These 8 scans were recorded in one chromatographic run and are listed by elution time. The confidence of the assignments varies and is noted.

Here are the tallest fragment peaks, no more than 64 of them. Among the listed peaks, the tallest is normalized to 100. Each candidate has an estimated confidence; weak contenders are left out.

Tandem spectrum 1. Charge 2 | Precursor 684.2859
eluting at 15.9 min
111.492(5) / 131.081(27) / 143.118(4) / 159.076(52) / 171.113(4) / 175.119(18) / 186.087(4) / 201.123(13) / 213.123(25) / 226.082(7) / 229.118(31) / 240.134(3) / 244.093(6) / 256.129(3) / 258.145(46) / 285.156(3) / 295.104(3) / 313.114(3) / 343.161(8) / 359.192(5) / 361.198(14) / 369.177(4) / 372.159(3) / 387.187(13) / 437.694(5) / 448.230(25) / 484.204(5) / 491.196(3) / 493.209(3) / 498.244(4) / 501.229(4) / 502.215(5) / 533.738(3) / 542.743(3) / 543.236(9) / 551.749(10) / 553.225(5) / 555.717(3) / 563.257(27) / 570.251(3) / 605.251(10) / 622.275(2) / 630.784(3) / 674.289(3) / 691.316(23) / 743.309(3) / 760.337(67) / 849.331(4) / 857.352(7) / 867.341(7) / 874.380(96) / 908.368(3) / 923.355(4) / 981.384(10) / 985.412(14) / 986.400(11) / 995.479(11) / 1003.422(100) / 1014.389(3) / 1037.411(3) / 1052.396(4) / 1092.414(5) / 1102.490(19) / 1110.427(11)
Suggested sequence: no reliable match

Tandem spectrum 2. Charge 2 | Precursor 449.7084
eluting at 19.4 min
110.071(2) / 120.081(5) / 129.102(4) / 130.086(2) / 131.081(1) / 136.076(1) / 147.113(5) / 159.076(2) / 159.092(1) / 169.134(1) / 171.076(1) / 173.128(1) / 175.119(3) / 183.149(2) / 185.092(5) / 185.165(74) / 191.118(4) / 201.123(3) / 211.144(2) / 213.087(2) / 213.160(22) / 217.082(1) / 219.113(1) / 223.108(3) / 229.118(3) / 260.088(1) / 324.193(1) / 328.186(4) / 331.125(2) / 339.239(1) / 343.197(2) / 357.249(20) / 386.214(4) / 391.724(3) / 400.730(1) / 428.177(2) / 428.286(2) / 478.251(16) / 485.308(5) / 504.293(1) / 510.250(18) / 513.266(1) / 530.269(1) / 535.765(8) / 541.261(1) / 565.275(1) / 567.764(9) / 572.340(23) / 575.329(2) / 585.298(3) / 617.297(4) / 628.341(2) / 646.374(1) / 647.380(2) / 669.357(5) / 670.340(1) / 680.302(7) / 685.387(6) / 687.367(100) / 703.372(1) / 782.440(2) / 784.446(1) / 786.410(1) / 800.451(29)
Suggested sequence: AFDM[Dioxidation]INR
Conf.: 30%
Assignments: y1 at 175.119; y4 at 565.275; y5 at 680.302; b2 at 219.113; a2 at 191.118; immonium F at 120.081

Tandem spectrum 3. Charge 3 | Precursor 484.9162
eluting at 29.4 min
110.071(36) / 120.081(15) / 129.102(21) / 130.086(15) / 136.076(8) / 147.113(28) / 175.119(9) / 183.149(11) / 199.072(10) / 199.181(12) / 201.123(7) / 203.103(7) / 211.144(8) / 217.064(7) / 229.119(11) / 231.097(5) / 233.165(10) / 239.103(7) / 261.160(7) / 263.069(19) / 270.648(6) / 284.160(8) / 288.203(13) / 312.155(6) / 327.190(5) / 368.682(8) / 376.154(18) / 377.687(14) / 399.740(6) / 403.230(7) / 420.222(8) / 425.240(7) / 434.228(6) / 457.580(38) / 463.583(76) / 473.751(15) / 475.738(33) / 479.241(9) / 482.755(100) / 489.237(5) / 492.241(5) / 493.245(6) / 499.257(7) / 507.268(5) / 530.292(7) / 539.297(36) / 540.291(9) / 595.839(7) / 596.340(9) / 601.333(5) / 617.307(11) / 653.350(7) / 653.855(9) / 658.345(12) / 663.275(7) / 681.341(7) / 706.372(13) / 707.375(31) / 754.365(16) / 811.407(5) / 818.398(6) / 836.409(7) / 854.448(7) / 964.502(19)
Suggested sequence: M[Oxidation]DLLPLHM[Dioxidation]GLHK
Conf.: 85%
Modifications: oxidation on M1 and dioxidation on M8
Precursor mass error: +0.2 ppm
From protein: Protein-glutamine gamma-glutamyltransferase 2 (TGM2, P21980)
Taxon: Homo sapiens
Residues whose order the peaks leave open: M8-H11
Assignments: y1 at 147.113; y5 at 617.307; y6 at 754.365; y6++ at 377.687; y7++ at 434.228; y8 at 964.502; y8++ at 482.755; y9++ at 539.297; y10++ at 595.839; y11++ at 653.350; b2 at 263.069; b3 at 376.154; b4 at 489.237; y1-H2O at 129.102; y1-NH3 at 130.086; b2-CH4SO at 199.072; b3-CH4SO at 312.155; b4-CH4SO at 425.240; p-CH4SO+++ at 463.583; p-NH3+++ at 479.241; internal-PLHM[Dioxidation]GL at 681.341; immonium H at 110.071; y10++ isotope at 596.340; y11++ isotope at 653.855

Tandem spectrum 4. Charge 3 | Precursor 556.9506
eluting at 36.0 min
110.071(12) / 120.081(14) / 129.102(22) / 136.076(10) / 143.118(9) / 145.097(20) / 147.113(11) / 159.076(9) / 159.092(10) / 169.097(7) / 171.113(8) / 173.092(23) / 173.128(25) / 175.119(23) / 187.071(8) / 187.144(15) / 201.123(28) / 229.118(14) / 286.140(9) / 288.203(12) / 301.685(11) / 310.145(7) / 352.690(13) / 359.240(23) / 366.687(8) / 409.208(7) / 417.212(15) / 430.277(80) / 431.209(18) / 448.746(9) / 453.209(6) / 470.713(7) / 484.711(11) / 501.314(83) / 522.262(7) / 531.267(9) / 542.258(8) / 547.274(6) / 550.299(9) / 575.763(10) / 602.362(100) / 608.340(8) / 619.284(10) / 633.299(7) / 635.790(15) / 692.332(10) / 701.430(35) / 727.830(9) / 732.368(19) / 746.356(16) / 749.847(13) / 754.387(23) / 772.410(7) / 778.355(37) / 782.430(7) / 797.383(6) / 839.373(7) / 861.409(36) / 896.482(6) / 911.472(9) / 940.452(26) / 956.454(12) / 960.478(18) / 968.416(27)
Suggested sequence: LDSHP[Oxidation]C[Carbamidomethyl]LEVTAAALR
Conf.: 70%
Assignments: y1 at 175.119; y2 at 288.203; y3 at 359.240; y4 at 430.277; y5 at 501.314; y6 at 602.362; y6++ at 301.685; y7 at 701.430; b2 at 229.118; b4 at 453.209; b7 at 839.373; b8 at 968.416; b8++ at 484.711; b10-H2O++ at 575.763; a2 at 201.123; internal-TA-CO at 145.097; internal-TA at 173.092; immonium H at 110.071

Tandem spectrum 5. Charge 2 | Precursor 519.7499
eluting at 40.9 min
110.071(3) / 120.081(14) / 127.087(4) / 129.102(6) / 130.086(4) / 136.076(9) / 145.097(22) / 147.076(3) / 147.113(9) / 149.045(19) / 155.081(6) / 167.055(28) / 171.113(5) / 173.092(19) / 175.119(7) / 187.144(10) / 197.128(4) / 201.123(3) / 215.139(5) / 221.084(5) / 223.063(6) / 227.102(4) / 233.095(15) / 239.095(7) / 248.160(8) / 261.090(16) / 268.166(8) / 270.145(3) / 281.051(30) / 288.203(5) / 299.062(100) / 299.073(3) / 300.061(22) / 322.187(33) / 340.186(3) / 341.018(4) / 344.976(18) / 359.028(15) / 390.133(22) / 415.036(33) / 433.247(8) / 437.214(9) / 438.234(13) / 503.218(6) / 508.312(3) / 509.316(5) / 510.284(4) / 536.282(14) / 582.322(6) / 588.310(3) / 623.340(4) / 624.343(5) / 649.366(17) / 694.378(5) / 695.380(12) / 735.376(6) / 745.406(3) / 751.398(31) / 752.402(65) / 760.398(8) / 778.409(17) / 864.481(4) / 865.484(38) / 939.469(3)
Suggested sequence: M[Oxidation]P[Oxidation]ELVDFR
Conf.: 90%
Modifications: oxidation on M1 and oxidation on P2
Precursor mass error: +0.1 ppm
From protein: Long-chain-fatty-acid--CoA ligase 1 (ACSL1, P33121)
Taxon: Homo sapiens
Residues whose order the peaks leave open: M1-P2
Assignments: y1 at 175.119; y2 at 322.187; y3 at 437.214; y4 at 536.282; y5 at 649.366; y6 at 778.409; b2 at 261.090; b3 at 390.133; b4 at 503.218; y6-H2O at 760.398; a2 at 233.095; immonium F at 120.081

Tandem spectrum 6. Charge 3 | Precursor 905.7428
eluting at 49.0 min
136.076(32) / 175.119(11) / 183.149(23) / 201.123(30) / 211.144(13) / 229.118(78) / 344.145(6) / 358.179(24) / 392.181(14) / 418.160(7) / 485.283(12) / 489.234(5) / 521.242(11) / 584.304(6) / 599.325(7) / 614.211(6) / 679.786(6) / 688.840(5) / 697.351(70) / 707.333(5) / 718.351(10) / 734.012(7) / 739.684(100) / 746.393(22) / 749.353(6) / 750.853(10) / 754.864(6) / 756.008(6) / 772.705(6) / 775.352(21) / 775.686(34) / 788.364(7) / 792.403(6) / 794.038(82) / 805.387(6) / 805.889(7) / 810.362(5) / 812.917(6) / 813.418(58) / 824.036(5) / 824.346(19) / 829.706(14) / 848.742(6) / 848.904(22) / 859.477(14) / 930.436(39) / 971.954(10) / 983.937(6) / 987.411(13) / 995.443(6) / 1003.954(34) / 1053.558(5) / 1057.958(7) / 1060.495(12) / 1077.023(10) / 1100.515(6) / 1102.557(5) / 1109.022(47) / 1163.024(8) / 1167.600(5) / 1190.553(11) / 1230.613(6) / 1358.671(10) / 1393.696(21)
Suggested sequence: VEYPIM[Oxidation]YSTDP[Oxidation]ENGHIFNC[Carbamidomethyl]IQR
Conf.: 20%
Competing matches: VEYPIM[Oxidation]YSTDPENGH[Oxidation]IFNC[Carbamidomethyl]IQR (15%)
The fragments leave the site open.
Assignments under the best match: y1 at 175.119; y12++ at 750.853; y16++ at 983.937; y19+++ at 775.352; y20+++ at 829.706; b2 at 229.118; b3 at 392.181; b4 at 489.234; b6 at 749.353; b5-H2O at 584.304; a2 at 201.123; immonium Y at 136.076; y19+++ isotope at 775.686

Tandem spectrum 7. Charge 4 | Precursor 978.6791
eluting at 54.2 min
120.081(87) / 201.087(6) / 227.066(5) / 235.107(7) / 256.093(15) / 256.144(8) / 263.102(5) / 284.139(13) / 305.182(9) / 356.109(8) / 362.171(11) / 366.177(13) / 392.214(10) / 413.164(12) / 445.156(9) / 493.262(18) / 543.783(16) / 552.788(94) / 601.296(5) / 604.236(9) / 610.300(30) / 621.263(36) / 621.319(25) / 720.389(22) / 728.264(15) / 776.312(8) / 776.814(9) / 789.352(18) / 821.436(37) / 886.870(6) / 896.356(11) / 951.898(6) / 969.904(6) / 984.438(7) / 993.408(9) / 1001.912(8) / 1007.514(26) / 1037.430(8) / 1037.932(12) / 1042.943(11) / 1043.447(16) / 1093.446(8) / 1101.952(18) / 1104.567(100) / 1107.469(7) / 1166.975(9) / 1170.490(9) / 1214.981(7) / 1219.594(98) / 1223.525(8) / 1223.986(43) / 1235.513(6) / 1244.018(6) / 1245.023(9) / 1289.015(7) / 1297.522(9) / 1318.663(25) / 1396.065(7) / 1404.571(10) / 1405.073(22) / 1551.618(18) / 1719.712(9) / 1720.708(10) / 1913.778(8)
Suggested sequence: ADC[Carbamidomethyl]PP[Oxidation]GNPAPTSNHGPDATEAEEDFVDPWTVQTSSAK
Conf.: 70%
Assignments: y3 at 305.182; y4 at 392.214; y5 at 493.262; y6 at 621.319; y7 at 720.389; y8 at 821.436; y9 at 1007.514; y10 at 1104.567; y10++ at 552.788; y11 at 1219.594; y11++ at 610.300; y12 at 1318.663; b7 at 728.264; b9 at 896.356; b10 at 993.408; b18++ at 886.870; b20++ at 1001.912; b21++ at 1037.430; b22++ at 1101.952; b24++ at 1223.986; b25++ at 1297.522; b27++ at 1404.571; y10-H2O++ at 543.783; y11-H2O++ at 601.296; b22-NH3++ at 1093.446; b24-H2O++ at 1214.981; b25-NH3++ at 1289.015; b27-NH3++ at 1396.065; internal-EA at 201.087; internal-DF-CO at 235.107; internal-PW-CO at 256.144; internal-DF at 263.102; internal-PW at 284.139; internal-DFV at 362.171; internal-AEED at 445.156; immonium F at 120.081; b21++ isotope at 1037.932; b27++ isotope at 1405.073

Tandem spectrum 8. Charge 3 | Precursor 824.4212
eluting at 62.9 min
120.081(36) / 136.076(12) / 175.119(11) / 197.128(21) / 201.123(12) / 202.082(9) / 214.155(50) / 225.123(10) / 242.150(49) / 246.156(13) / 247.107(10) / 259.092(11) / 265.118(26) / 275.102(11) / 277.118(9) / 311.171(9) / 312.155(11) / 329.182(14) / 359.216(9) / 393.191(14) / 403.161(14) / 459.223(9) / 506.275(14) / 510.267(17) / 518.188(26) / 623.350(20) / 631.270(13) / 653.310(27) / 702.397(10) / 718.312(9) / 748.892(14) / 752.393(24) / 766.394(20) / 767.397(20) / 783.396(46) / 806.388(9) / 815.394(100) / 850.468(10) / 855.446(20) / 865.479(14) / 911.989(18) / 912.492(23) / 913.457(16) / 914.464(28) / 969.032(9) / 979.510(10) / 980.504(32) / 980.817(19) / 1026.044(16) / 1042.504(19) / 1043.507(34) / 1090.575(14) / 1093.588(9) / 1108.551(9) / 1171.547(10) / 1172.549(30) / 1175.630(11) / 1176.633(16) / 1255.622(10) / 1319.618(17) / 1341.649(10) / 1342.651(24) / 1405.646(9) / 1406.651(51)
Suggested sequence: EYQDLLNVK[Carbamidomethyl]M[Oxidation]ALDIEIATYR
Conf.: 75%
Assignments: y1 at 175.119; y4 at 510.267; y5 at 623.350; y6 at 752.393; y7 at 865.479; y8 at 980.504; y9 at 1093.588; y12++ at 748.892; y14++ at 855.446; y15++ at 911.989; y17++ at 1026.044; b2-H2O at 275.102; b3-H2O at 403.161; b4-H2O at 518.188; b5-H2O at 631.270; a2 at 265.118; immonium Y at 136.076; y15++ isotope at 912.492

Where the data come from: The sample material stems from Homo sapiens. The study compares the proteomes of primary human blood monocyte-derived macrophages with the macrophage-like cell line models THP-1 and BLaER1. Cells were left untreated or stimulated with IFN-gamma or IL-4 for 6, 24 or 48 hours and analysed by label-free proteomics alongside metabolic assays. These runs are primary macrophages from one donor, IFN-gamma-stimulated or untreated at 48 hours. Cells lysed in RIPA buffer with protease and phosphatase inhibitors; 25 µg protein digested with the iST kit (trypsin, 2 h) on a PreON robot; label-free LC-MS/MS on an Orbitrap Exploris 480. Recorded for this sample: material: PBMC-derived macrophages; treatment: IFN-gamma; dose: 10 ng/mL; time: 48 h; medium: RPMI-1640 with 5% human serum and M-CSF. The sample was digested using trypsin. Run on Orbitrap Exploris 480, fragmented with HCD.